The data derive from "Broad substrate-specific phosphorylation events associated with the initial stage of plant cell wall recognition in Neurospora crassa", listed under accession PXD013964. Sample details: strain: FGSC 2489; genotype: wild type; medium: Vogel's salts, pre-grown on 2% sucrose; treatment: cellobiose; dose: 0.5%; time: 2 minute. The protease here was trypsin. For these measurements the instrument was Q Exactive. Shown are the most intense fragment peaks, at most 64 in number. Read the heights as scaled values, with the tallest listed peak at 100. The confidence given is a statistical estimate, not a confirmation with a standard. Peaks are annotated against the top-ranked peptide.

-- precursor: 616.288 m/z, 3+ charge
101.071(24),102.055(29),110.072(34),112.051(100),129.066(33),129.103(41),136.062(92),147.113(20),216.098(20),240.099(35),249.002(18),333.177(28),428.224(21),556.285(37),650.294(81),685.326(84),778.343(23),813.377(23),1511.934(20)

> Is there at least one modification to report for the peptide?
No modification to report.

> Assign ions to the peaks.
147.11: y1+ +K
333.18: y3+ +GE
650.29: y6+ +STE
778.34: y7+ +Q
428.22: b4+
556.29: b6+ +AG
685.33: b7+ +E
813.38: b8+ +Q
129.10: y1-H2O+
129.07: int(AG)
216.10: int(QS)
101.07: immonium Q
102.06: immonium E

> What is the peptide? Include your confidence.
ARAEAGEQQQQSTEGEK
Estimated probability: 0.99

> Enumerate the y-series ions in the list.
y1, y3, y6 and y7.